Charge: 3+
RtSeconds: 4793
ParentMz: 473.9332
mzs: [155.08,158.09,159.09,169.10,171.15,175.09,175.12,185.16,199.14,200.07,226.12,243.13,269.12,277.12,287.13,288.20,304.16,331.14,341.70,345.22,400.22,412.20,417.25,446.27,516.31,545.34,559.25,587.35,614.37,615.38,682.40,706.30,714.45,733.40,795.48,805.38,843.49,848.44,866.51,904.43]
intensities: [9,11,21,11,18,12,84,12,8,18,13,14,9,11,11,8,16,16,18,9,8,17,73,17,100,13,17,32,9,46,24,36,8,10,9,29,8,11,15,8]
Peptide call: AAAPGWAIHVGTLR
Posterior probability: 99%
Also possible: none found
Modifications: none | Calculated monoisotopic mass: 1418.7783 Da | Matched intensity: 30% | Backbone bonds with an ion: 7 of 13 | Organism: Cupriavidus metallidurans | Precursor neutral mass: 1418.778 Da | Order taken from the database: A1-W6, G11-T12
Interpreted peaks:
y_1	175.12
y_2	288.20
y_4	446.27
y_5	545.34
y_6	682.40
y_6++	341.70
y_7	795.48
y_8	866.51
y_1-NH3	158.09
internal APG	226.12
internal APGW	412.20
imm(W)	159.09
Probable second peptide in the scan: ADDKFEVVVLER, 3+, precursor 473.92. Ions: y_2 304.16, y_3 417.25, y_4 516.31, y_5 615.38, b_6 706.30, y_6 714.45, y_7 843.49

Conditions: Sample from Cupriavidus metallidurans CH34. The sample: medium: Tris-buffered mineral salt medium with sodium gluconate. Protease: trypsin. The measurements used Orbitrap Exploris 480 as the mass spectrometer and HCD for fragmentation.